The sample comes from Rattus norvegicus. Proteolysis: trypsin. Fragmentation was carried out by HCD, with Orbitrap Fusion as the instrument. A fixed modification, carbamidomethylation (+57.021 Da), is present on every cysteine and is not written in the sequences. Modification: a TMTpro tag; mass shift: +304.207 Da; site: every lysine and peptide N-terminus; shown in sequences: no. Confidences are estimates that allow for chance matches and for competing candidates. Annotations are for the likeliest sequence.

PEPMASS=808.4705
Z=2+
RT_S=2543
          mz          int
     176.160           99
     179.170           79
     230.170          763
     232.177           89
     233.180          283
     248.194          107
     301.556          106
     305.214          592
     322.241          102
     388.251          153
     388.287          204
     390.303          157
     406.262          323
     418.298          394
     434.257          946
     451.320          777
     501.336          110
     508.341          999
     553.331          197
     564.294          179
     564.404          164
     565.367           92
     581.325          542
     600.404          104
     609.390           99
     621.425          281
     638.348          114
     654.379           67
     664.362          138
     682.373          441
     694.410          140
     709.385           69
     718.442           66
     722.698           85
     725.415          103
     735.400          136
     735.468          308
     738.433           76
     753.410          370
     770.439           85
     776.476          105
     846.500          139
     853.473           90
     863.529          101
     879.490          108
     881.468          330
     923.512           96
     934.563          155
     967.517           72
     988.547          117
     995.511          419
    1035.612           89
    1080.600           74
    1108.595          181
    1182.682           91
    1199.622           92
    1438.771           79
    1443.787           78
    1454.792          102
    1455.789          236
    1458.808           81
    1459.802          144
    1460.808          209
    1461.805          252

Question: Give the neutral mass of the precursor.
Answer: Subtract 1.00728 from the m/z and multiply the result by 2: 1614.926 Da.

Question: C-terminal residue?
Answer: It is lysine (K).

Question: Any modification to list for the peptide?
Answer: No, none to report.

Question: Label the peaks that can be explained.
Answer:
y_1 +K: 451.320
y_2 +G: 508.341
y_3 +L: 621.425
y_4 +N: 735.468
y_5 +Q: 863.529
y_6 +A: 934.563
y_7 +T: 1035.612
y_8 +F: 1182.682
b_1 +E: 434.257
b_2 +F: 581.325
b_3 +T: 682.373
b_4 +A: 753.410
b_5 +Q: 881.468
b_6 +N: 995.511
b_7 +L: 1108.595
y_4-NH3: 718.442
y_5-NH3: 846.500
b_3-H2O: 664.362
b_4-H2O: 735.400
a_1: 406.262
a_2: 553.331
a_3: 654.379
a_4: 725.415
a_5: 853.473
a_6: 967.517
a_7: 1080.600
whole tag: 305.214

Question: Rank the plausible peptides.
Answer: EFTAQNLGK
Conf.: confident